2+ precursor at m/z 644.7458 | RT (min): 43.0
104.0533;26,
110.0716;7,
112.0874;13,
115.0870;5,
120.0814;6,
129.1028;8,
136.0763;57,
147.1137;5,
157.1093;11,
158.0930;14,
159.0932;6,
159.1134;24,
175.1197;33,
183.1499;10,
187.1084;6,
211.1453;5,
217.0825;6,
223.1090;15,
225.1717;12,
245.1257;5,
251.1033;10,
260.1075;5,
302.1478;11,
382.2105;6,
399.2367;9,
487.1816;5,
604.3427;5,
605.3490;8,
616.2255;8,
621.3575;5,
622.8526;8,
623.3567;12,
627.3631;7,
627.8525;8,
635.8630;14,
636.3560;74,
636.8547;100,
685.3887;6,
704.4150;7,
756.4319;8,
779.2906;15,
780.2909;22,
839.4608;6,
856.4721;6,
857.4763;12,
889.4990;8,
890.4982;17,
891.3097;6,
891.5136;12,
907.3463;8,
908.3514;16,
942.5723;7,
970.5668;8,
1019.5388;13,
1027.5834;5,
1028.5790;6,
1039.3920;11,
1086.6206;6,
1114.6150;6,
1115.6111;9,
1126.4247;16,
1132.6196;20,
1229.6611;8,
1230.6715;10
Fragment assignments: y1 +R 175.1197, y3 +YC(mmts) 487.1816, y4 +E 616.2255, y5 +Y 779.2906, y6 +Q 907.3463, b2 +YS 251.1033, y1-H2O 157.1093, y1-NH3 158.0930, a2 223.1090, M immonium 104.0533, R-NH3 immonium 112.0874, Y immonium 136.0763
Leading candidate: YSMQYEYC(mmts)R, probability 0.99
Modified residues: methylthio (MMTS) blocking on C8; Calculated monoisotopic mass: 1287.4723 Da; Explained intensity: 26%; Backbone bonds with an ion: 6 of 8; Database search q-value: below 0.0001; Neutral mass: 1287.477 Da; Stretches of unproven order: Y1-S2, Y7-C8

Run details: The sample material stems from Saccharomyces cerevisiae. The sample: material: mitochondria; method: Orbitrap Exploris 480, DDA positive mode. Proteolytic enzyme: trypsin.